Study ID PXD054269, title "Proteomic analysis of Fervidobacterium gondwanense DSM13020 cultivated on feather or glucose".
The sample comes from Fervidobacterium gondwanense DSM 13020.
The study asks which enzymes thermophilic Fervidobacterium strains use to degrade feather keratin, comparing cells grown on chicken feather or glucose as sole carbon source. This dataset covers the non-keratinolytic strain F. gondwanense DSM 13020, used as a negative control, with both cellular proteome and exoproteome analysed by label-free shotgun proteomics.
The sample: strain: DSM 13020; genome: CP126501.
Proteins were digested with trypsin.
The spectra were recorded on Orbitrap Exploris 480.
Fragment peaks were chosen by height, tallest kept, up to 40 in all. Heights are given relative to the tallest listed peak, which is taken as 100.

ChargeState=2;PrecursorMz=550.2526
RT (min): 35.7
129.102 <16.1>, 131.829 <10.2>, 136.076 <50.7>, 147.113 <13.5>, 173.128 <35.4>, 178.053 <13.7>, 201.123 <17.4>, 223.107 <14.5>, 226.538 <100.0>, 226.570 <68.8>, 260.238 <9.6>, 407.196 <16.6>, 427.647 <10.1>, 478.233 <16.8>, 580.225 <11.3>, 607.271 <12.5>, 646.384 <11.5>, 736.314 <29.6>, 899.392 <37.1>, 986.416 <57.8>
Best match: ISYEEAMEK
P(correct): 99%
Modifications: none
Calculated monoisotopic mass: 1098.4903 Da
Cleavages seen: 7 of 8
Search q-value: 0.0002
Species: Fervidobacterium gondwanense
Precursor neutral mass: 1098.491 Da
Order taken from the database: M7-E8
Peak labels: y1 147.113, y3 407.196, y4 478.233, y5 607.271, y6 736.314, y7 899.392, y8 986.416, b2 201.123, y1-18 129.102, a2 173.128, immonium Y 136.076